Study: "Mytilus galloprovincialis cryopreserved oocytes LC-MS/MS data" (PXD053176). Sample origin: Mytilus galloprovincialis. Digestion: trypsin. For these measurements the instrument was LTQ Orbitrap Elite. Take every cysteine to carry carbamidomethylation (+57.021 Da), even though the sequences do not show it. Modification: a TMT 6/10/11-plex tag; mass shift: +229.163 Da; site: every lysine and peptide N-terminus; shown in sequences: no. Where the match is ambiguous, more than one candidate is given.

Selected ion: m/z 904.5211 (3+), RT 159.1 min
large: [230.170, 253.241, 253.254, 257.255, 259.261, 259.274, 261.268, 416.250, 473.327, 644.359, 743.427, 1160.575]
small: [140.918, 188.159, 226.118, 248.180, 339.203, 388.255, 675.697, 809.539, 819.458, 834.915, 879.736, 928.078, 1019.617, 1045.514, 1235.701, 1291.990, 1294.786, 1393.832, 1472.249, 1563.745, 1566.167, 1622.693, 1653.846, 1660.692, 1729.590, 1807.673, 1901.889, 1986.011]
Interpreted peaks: 473.327 is y(2) +PK, 819.458 is y(5) +MTN, 1160.575 is y(8) +PDE, 416.250 is b(1) +W, 644.359 is b(3) +LD, 743.427 is b(4) +V, 1045.514 is y(7)-H2O, 388.255 is a(1), 339.203 is internal-PQL, 809.539 is internal-PQLIK, 230.170 is intact tag
First choice: WLDVPQLIKPDEMTNPK
Assignment confidence: 90%
Next best: n/a
Calculated monoisotopic mass: 2710.5336 Da; Precursor mass error: +2.9 ppm; Share of listed intensity explained: 39%; Backbone bonds with an ion: 6 of 16; Measured neutral mass: 2710.541 Da; Order not shown by the fragments: L2-D3, P5-K9, P10-E12, M13-N15, P16-K17